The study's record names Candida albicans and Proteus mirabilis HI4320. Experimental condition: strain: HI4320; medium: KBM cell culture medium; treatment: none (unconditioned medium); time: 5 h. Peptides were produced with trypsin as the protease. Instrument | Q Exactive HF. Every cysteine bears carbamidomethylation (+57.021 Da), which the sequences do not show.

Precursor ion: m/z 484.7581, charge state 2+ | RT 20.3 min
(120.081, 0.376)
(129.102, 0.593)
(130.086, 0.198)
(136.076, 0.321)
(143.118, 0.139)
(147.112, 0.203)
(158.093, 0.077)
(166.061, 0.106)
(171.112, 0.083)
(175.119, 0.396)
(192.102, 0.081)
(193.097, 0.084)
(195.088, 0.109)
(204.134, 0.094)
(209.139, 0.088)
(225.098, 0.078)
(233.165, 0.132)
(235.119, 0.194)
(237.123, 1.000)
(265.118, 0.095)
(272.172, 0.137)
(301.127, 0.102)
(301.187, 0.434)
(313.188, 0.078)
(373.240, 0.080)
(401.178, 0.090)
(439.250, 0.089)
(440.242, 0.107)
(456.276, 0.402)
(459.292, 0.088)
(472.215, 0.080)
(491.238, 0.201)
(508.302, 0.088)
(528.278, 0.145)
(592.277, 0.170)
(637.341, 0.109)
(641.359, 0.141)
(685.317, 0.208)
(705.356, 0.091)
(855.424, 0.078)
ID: IGIGHGQMR (0.99)
PTMs: none | Backbone bonds with an ion: 5 of 8 | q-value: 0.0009 | From protein: Transcription-repair-coupling factor (mfd, B4EVF1) | Residues: 837-845 | Species: Proteus mirabilis
Peaks accounted for: y1 = 175.119, y4 = 491.238, y6 = 685.317, y8 = 855.424, b2 = 171.112, y1-NH3 = 158.093, a2 = 143.118